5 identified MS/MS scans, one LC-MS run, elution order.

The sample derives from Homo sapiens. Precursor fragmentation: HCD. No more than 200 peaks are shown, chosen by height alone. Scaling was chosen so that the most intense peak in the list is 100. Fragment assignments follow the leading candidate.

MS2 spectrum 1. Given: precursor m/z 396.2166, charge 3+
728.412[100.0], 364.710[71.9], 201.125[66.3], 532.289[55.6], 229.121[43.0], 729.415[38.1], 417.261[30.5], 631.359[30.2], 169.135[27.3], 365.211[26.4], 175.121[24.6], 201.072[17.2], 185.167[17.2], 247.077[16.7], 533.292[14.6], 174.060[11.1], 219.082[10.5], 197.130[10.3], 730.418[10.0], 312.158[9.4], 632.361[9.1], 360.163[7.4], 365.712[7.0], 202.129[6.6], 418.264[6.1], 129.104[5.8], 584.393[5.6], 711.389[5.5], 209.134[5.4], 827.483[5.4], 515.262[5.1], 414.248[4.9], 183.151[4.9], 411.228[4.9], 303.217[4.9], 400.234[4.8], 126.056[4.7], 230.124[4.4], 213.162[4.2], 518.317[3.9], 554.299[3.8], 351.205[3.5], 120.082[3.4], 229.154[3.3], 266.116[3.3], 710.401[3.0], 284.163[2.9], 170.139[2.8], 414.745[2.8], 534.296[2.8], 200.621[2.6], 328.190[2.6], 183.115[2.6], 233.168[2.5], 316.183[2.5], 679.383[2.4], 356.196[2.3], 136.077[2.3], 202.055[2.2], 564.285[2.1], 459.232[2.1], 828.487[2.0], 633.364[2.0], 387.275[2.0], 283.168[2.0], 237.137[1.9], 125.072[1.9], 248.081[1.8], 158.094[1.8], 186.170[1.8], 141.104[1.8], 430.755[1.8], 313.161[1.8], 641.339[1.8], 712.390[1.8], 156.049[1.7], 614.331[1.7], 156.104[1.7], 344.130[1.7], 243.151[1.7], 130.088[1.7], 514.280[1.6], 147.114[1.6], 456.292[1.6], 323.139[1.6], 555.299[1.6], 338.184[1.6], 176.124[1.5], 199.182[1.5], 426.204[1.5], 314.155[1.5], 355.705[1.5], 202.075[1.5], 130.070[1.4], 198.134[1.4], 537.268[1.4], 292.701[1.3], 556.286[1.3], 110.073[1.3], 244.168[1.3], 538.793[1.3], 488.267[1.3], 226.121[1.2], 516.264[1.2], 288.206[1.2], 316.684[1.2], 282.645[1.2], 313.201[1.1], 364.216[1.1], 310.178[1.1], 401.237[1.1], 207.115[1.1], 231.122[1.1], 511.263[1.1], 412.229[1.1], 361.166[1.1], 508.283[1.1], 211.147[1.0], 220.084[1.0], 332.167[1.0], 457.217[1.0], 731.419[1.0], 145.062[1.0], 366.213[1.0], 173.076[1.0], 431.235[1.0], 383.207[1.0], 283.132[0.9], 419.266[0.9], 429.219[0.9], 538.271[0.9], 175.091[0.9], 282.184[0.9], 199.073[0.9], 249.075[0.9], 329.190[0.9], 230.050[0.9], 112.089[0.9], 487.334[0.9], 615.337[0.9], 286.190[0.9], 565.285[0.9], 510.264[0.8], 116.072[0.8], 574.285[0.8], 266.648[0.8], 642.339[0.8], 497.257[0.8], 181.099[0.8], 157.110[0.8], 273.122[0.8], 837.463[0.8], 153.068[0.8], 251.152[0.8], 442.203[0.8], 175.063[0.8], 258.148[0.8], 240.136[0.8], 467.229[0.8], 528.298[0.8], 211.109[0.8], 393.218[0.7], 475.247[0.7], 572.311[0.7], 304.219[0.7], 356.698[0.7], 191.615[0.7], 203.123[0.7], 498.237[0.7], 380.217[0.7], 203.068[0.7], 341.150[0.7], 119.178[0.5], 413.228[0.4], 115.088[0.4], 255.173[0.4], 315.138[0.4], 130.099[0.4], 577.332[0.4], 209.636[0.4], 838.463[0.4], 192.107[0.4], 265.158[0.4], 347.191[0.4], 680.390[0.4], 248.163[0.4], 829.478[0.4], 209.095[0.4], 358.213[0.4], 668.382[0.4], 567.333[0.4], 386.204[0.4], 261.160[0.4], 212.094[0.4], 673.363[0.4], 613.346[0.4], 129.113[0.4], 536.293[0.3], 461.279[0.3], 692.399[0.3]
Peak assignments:
m/z 175.121: y1 +R
m/z 303.217: y2 +K
m/z 417.261: y3 +N
m/z 209.134: y3++
m/z 532.289: y4 +D
m/z 266.648: y4++
m/z 631.359: y5 +V
m/z 316.183: y5++
m/z 728.412: y6 +P
m/z 364.710: y6++
m/z 827.483: y7 +V
m/z 414.248: y7++
m/z 528.298: y9++ +DI
m/z 247.077: b2 +MD
m/z 360.163: b3 +I
m/z 459.232: b4 +V
m/z 556.286: b5 +P
m/z 157.110: y1-H2O
m/z 158.094: y1-NH3
m/z 286.190: y2-NH3
m/z 400.234: y3-NH3
m/z 200.621: y3-NH3++
m/z 514.280: y4-H2O
m/z 515.262: y4-NH3
m/z 613.346: y5-H2O
m/z 614.331: y5-NH3
m/z 710.401: y6-H2O
m/z 711.389: y6-NH3
m/z 355.705: y6-H2O++
m/z 356.196: y6-NH3++
m/z 219.082: a2
m/z 332.167: a3
m/z 431.235: a4
m/z 169.135: internal VP-CO
m/z 185.167: internal IV-CO
m/z 197.130: internal VP
m/z 201.125: internal DI-CO
m/z 213.162: internal IV
m/z 229.121: internal DI
m/z 312.158: internal PVD
m/z 328.190: internal DIV
m/z 411.228: internal VPVD
m/z 426.204: internal PVDN
m/z 554.299: internal PVDNK
m/z 112.089: immonium R-NH3
m/z 170.139: internal VP-CO M+1
m/z 176.124: y1 M+1
m/z 186.170: internal IV-CO M+1
m/z 198.134: internal VP M+1
m/z 202.129: internal DI-CO M+1
m/z 209.636: y3++ M+1
m/z 220.084: a2 M+1
m/z 230.124: internal DI M+1
m/z 248.081: b2 M+1
m/z 304.219: y2 M+1
m/z 313.161: internal PVD M+1
m/z 316.684: y5++ M+1
m/z 329.190: internal DIV M+1
m/z 356.698: y6-NH3++ M+1
m/z 361.166: b3 M+1
m/z 365.211: y6++ M+1
m/z 365.712: y6++ M+2
m/z 366.213: y6++ M+3
m/z 401.237: y3-NH3 M+1
m/z 412.229: internal VPVD M+1
m/z 414.745: y7++ M+1
m/z 418.264: y3 M+1
m/z 419.266: y3 M+2
m/z 516.264: y4-NH3 M+1
m/z 533.292: y4 M+1
m/z 534.296: y4 M+2
m/z 555.299: internal PVDNK M+1
m/z 615.337: y5-NH3 M+1
m/z 632.361: y5 M+1
m/z 633.364: y5 M+2
m/z 712.390: y6-NH3 M+1
m/z 729.415: y6 M+1
m/z 730.418: y6 M+2
m/z 731.419: y6 M+3
m/z 828.487: y7 M+1
Proposed sequence: MDIVPVDNKR
Probability correct: 0.99
Alternative assignments: none close
Formula: C50H87N15O16S | Neutral mass: 1185.628 Da

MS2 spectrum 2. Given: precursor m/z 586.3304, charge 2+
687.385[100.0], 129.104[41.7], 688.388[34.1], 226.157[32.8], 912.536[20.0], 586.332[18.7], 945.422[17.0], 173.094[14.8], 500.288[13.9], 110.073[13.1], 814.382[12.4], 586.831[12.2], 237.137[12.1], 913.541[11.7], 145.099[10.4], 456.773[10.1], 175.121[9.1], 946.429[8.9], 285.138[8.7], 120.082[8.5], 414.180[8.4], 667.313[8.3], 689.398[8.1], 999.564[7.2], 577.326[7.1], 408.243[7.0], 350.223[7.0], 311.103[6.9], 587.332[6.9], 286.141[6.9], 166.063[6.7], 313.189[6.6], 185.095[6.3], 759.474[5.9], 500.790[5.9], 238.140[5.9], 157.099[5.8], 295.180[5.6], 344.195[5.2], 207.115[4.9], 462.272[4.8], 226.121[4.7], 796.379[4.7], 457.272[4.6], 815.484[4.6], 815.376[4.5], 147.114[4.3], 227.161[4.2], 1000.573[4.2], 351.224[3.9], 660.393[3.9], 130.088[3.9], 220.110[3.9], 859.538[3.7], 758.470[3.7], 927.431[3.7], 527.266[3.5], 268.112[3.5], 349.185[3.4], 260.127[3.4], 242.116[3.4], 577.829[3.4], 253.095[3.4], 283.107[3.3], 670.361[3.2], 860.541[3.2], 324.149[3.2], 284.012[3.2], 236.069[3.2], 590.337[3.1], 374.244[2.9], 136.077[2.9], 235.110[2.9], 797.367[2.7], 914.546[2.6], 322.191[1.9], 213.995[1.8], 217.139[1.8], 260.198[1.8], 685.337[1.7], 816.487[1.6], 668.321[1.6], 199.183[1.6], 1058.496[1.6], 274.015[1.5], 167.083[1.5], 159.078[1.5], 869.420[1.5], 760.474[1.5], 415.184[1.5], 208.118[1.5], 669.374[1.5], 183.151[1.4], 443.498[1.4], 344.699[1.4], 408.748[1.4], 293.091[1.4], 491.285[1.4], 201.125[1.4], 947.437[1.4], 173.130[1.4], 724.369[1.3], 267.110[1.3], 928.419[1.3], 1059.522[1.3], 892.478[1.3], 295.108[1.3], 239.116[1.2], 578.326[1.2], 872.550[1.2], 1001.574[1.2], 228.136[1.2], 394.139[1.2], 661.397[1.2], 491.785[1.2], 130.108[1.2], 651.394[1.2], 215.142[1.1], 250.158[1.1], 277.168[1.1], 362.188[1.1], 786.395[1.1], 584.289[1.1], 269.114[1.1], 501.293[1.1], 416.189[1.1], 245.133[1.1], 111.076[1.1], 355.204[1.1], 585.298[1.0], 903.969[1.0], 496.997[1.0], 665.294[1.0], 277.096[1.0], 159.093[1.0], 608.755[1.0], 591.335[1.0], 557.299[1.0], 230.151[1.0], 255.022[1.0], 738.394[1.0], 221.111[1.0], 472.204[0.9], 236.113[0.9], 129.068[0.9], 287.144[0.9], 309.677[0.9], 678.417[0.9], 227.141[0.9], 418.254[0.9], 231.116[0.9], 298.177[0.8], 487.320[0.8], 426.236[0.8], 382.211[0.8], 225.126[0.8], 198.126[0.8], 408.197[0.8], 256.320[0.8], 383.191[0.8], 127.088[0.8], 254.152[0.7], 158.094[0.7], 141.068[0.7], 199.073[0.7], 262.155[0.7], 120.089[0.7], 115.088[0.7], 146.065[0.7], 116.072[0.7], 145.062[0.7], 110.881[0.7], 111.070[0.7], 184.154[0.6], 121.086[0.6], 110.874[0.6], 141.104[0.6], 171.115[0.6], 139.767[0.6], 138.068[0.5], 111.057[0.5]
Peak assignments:
m/z 175.121: y1 +R
m/z 262.155: y2 +S
m/z 349.185: y3 +S
m/z 462.272: y4 +L
m/z 590.337: y5 +Q
m/z 687.385: y6 +P
m/z 344.195: y6++
m/z 815.484: y7 +K
m/z 408.243: y7++
m/z 912.536: y8 +P
m/z 456.773: y8++
m/z 999.564: y9 +S
m/z 500.288: y9++
m/z 173.094: b2 +TA
m/z 260.127: b3 +S
m/z 158.094: y1-NH3
m/z 669.374: y6-H2O
m/z 670.361: y6-NH3
m/z 491.285: y9-H2O++
m/z 242.116: b3-H2O
m/z 145.099: a2
m/z 577.326: p-H2O++
m/z 586.332: p++
m/z 141.068: internal AS-H2O
m/z 157.099: internal SP-CO
m/z 159.078: internal AS
m/z 167.083: internal SP-H2O
m/z 173.130: internal LS-CO
m/z 185.095: internal SP
m/z 198.126: internal PQ-CO
m/z 201.125: internal LS
m/z 226.121: internal PQ
m/z 226.157: internal PK
m/z 295.180: internal SPK-H2O
m/z 313.189: internal SPK
m/z 426.236: internal PQLS
m/z 227.161: internal PK M+1
m/z 344.699: y6++ M+1
m/z 408.748: y7++ M+1
m/z 457.272: y8++ M+1
m/z 491.785: y9-H2O++ M+1
m/z 500.790: y9++ M+1
m/z 501.293: y9++ M+2
m/z 577.829: p-H2O++ M+1
m/z 578.326: p-H2O++ M+2
m/z 586.831: p++ M+1
m/z 587.332: p++ M+2
m/z 591.335: y5 M+1
m/z 688.388: y6 M+1
m/z 689.398: y6 M+2
m/z 816.487: y7 M+1
m/z 913.541: y8 M+1
m/z 914.546: y8 M+2
m/z 1000.573: y9 M+1
m/z 1001.574: y9 M+2
Proposed sequence: TASPKPQLSSR
Probability correct: 0.99
Alternative assignments: none close
Formula: C49H86N16O17 | Protein's organism: Homo sapiens | Neutral mass: 1170.646 Da

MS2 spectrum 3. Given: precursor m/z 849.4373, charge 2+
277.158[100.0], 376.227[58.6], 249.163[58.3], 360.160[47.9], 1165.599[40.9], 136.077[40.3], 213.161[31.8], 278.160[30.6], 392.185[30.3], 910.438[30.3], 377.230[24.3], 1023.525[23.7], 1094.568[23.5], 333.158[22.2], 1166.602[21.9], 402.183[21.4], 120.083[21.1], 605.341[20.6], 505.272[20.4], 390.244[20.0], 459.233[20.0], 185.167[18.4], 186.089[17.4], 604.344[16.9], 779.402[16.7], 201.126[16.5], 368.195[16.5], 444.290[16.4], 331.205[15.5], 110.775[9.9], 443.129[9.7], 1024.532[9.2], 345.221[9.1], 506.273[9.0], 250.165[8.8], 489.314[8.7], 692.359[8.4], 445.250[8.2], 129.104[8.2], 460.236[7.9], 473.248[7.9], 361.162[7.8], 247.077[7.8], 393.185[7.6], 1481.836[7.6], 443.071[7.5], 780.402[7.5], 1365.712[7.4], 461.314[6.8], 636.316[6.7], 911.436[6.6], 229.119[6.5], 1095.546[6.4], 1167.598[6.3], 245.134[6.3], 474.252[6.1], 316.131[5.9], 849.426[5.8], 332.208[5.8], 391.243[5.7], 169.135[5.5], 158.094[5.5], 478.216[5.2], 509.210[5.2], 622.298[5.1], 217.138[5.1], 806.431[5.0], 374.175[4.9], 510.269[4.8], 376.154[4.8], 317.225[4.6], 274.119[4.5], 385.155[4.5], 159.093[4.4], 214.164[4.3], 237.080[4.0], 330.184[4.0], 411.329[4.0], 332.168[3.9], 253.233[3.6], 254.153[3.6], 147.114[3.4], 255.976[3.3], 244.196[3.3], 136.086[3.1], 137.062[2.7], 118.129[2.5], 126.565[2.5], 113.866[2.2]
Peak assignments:
m/z 147.114: y1 +K
m/z 692.359: y7
m/z 779.402: y8 +S
m/z 910.438: y9 +M
m/z 1023.525: y10 +L
m/z 1094.568: y11 +A
m/z 1165.599: y12 +A
m/z 1365.712: y14 +SI
m/z 186.089: b2 +NA
m/z 333.158: b3 +F
m/z 129.104: y1-H2O
m/z 316.131: b3-NH3
m/z 402.183: b4-H2O
m/z 158.094: a2
m/z 332.168: internal LMS
m/z 120.083: immonium F
m/z 780.402: y8 M+1
m/z 911.436: y9 M+1
m/z 1024.532: y10 M+1
m/z 1166.602: y12 M+1
m/z 1167.598: y12 M+2
Proposed sequence: NAFSIAALMSSGGSKEK
Probability correct: 0.99
Alternative assignments: none close
Formula: C72H120N20O25S | Protein's organism: Homo sapiens | Neutral mass: 1696.860 Da

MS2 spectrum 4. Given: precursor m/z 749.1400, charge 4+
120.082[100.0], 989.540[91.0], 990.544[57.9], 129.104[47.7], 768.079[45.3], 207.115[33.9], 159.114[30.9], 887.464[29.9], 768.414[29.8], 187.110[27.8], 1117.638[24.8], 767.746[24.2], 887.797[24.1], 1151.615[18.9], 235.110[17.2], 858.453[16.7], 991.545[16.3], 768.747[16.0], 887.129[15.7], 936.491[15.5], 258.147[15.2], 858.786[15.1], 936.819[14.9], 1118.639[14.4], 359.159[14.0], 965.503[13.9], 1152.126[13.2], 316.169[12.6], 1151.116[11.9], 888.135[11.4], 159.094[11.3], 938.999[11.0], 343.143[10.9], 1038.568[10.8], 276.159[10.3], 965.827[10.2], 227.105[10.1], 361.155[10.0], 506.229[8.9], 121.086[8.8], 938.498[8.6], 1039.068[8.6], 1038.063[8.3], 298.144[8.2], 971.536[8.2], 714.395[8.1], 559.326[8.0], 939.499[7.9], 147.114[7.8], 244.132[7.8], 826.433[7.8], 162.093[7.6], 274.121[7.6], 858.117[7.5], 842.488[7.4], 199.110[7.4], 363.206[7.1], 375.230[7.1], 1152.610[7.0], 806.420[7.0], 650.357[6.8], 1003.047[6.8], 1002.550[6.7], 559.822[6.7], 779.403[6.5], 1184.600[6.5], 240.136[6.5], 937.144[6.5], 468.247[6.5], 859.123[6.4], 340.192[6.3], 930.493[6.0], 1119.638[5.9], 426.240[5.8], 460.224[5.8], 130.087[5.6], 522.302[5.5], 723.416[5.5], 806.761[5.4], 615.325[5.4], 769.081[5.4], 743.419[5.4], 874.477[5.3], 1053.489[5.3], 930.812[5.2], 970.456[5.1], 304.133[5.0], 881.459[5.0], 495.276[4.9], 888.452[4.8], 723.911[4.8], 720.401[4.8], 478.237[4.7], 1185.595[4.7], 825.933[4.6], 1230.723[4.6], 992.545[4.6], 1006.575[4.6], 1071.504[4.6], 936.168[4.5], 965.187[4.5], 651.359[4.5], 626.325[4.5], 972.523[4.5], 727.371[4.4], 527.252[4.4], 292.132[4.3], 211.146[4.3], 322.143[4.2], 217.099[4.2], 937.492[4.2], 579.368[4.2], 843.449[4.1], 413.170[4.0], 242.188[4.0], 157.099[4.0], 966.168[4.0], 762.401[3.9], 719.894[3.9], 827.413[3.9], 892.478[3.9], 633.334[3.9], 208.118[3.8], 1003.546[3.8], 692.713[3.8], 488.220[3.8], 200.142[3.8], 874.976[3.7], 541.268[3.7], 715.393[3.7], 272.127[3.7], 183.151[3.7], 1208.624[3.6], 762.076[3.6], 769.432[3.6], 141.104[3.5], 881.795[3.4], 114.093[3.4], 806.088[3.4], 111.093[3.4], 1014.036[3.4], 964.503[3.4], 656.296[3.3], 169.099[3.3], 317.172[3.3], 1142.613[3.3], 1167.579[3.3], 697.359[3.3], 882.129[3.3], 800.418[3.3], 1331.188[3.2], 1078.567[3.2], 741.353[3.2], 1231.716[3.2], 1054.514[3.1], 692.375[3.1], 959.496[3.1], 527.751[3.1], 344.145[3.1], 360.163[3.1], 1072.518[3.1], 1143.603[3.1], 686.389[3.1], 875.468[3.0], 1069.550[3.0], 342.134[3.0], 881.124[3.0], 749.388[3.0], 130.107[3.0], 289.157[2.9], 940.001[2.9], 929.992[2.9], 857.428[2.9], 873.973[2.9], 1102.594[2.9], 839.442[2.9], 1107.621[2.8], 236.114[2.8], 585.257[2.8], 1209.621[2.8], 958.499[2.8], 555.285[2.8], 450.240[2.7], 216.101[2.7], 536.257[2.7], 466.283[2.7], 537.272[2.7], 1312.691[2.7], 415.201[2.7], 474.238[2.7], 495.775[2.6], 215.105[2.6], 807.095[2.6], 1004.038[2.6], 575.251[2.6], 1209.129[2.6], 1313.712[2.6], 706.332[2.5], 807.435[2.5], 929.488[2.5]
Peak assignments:
m/z 147.114: y1 +K
m/z 276.159: y2 +E
m/z 375.230: y3 +V
m/z 522.302: y4 +F
m/z 650.357: y5 +Q
m/z 779.403: y6 +E
m/z 892.478: y7 +L
m/z 989.540: y8 +P
m/z 495.276: y8++
m/z 1117.638: y9 +K
m/z 559.326: y9++
m/z 1230.723: y10 +I
m/z 723.416: y12++ +NT
m/z 873.973: y15++ +ATE
m/z 938.498: y16++ +E
m/z 1002.550: y17++ +K
m/z 129.104: y1-H2O
m/z 130.087: y1-NH3
m/z 258.147: y2-H2O
m/z 633.334: y5-NH3
m/z 874.477: y7-H2O
m/z 971.536: y8-H2O
m/z 972.523: y8-NH3
m/z 929.488: y16-H2O++
m/z 340.192: internal PLE
m/z 615.325: internal PLEQF
m/z 714.395: internal PLEQFV
m/z 120.082: immonium F
m/z 121.086: immonium F M+1
m/z 130.107: y1-H2O M+1
m/z 495.775: y8++ M+1
m/z 559.822: y9++ M+1
m/z 651.359: y5 M+1
m/z 715.393: internal PLEQFV M+1
m/z 929.992: y16-H2O++ M+1
m/z 930.493: y16-H2O++ M+2
m/z 938.999: y16++ M+1
m/z 939.499: y16++ M+2
m/z 940.001: y16++ M+3
m/z 990.544: y8 M+1
m/z 991.545: y8 M+2
m/z 992.545: y8 M+3
m/z 1003.047: y17++ M+1
m/z 1003.546: y17++ M+2
m/z 1118.639: y9 M+1
m/z 1119.638: y9 M+2
m/z 1231.716: y10 M+1
Proposed sequence: [+42.0106]-ALMSSGGSKEKEATENTIKPLEQFVEK
Probability correct: 0.98
Alternative assignments: none close
Formula: C129H213N33O46S | Protein's organism: Homo sapiens | Neutral mass: 2992.531 Da

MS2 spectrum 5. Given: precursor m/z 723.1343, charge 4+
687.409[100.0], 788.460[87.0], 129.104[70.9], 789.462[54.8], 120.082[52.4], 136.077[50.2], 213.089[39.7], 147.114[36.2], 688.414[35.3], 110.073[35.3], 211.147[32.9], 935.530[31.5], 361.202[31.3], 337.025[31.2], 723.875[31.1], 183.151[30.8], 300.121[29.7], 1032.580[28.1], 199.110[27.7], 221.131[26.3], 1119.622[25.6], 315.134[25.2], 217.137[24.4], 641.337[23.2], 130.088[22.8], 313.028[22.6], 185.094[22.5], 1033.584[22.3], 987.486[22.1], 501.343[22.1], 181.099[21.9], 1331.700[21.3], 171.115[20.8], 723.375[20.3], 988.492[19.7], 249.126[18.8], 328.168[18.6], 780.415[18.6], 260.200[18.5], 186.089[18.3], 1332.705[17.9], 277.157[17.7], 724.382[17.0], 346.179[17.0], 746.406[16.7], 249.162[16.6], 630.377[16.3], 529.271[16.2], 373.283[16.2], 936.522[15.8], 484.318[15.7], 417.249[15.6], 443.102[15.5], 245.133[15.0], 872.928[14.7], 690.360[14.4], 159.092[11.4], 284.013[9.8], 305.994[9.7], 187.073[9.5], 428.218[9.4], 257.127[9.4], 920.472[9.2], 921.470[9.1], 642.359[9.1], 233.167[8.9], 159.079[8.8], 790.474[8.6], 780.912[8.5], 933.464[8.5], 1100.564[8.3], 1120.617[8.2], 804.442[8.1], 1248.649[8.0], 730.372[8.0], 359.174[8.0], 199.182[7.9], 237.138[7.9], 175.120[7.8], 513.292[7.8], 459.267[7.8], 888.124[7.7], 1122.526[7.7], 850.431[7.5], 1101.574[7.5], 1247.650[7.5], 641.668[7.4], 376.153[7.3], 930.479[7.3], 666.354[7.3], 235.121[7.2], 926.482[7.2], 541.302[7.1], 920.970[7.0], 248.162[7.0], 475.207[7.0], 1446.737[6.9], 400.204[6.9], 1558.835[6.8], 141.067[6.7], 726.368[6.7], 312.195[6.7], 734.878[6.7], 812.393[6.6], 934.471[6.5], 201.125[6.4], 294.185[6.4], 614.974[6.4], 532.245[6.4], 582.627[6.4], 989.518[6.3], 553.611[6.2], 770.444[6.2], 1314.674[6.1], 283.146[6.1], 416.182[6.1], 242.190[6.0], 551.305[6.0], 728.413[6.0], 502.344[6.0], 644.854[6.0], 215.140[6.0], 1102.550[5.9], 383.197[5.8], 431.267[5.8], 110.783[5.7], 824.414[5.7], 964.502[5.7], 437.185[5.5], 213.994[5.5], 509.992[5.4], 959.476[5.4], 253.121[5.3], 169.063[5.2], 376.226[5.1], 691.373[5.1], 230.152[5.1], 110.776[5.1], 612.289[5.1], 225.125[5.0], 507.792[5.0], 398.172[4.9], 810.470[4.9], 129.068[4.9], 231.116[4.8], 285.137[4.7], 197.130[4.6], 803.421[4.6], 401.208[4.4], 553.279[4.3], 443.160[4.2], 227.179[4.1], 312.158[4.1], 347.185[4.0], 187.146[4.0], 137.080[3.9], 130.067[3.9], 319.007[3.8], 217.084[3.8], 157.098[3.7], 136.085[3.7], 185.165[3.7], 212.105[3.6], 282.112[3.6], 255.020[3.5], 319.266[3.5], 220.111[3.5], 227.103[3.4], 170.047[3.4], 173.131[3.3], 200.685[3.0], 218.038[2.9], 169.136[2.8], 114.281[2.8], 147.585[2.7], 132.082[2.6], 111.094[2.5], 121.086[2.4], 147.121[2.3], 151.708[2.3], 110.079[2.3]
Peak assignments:
m/z 147.114: y1 +K
m/z 260.200: y2 +L
m/z 373.283: y3 +L
m/z 187.146: y3++
m/z 501.343: y4 +Q
m/z 687.409: y6 +GE
m/z 788.460: y7 +T
m/z 935.530: y8 +F
m/z 1032.580: y9 +P
m/z 1119.622: y10 +S
m/z 1331.700: y12 +PD
m/z 666.354: y12++
m/z 734.878: y13++ +H
m/z 129.104: y1-H2O
m/z 130.088: y1-NH3
m/z 242.190: y2-H2O
m/z 484.318: y4-NH3
m/z 770.444: y7-H2O
m/z 459.267: y8-H2O++
m/z 507.792: y9-H2O++
m/z 551.305: y10-H2O++
m/z 1314.674: y12-NH3
m/z 726.368: y13-NH3++
m/z 212.105: b2-NH3
m/z 283.146: b3-NH3
m/z 398.172: b4-NH3
m/z 282.112: internal PDS-H2O
m/z 300.121: internal PDS
m/z 315.134: internal GEQ
m/z 328.168: internal PFT-H2O
m/z 346.179: internal PFT
m/z 376.226: internal LYV
m/z 400.204: internal YVH
m/z 416.182: internal TGEQ
m/z 428.218: internal GEQL
m/z 437.185: internal HPDS
m/z 532.245: internal PFTGE
m/z 110.073: immonium H
m/z 120.082: immonium F
m/z 136.077: immonium Y
m/z 121.086: immonium F M+1
m/z 137.080: immonium Y M+1
m/z 347.185: internal PFT M+1
m/z 502.344: y4 M+1
m/z 688.414: y6 M+1
m/z 789.462: y7 M+1
m/z 1033.584: y9 M+1
m/z 1120.617: y10 M+1
m/z 1332.705: y12 M+1
Proposed sequence: [+43.0058]-GKADPPLPARLYVHPDSPFTGEQLLK
Probability correct: 0.90
Alternative assignments: none close
Formula: C132H205N35O38 | Protein's organism: Homo sapiens | Neutral mass: 2888.508 Da